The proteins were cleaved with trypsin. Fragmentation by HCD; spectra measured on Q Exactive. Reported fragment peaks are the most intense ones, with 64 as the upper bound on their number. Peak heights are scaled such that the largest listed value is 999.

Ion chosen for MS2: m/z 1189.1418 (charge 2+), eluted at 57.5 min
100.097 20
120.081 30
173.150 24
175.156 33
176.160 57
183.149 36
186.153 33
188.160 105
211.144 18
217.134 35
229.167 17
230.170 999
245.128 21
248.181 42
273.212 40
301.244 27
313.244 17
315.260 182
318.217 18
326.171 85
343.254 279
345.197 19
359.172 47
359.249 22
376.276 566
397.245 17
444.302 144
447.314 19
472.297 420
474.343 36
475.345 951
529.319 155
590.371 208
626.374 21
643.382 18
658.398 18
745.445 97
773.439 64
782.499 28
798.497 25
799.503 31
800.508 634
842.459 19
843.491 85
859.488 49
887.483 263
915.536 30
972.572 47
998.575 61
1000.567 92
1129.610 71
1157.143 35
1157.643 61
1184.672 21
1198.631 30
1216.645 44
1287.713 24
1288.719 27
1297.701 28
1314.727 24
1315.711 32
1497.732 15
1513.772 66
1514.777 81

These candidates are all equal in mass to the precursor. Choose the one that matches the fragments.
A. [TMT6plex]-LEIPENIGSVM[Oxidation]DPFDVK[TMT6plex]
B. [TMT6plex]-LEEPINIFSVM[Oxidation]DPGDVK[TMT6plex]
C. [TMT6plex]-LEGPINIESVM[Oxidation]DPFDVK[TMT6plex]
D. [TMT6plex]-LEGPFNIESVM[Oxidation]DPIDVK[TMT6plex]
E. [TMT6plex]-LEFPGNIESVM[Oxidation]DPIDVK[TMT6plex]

Selected: D, [TMT6plex]-LEGPFNIESVM[Oxidation]DPIDVK[TMT6plex].

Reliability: firm
Annotated peaks: 376.276 is y1; 475.345 is y2; 590.371 is y3; 800.508 is y5; 915.536 is y6; 343.254 is b1; 472.297 is b2; 529.319 is b3; 626.374 is b4; 773.439 is b5; 887.483 is b6; 1000.567 is b7; 1129.610 is b8; 1216.645 is b9; 1315.711 is b10; 359.249 is y1-17; 782.499 is y5-18; 998.575 is y7-64; 1184.672 is y9-64; 1198.631 is b9-18; 1297.701 is b10-18; 1513.772 is b12-64; 315.260 is a1; 444.302 is a2; 745.445 is a5; 859.488 is a6; 972.572 is a7; 1287.713 is a10; 1157.143 is precursor-64^2+; 183.149 is PI-28 internal; 211.144 is PI internal; 217.134 is PF-28 internal; 245.128 is PF internal; 326.171 is DPI internal; 359.172 is PFN internal; 120.081 is immonium F; 230.170 is whole tag; 1157.643 is precursor-64^2+ iso1; 1288.719 is a10 iso1; 1514.777 is b12-64 iso1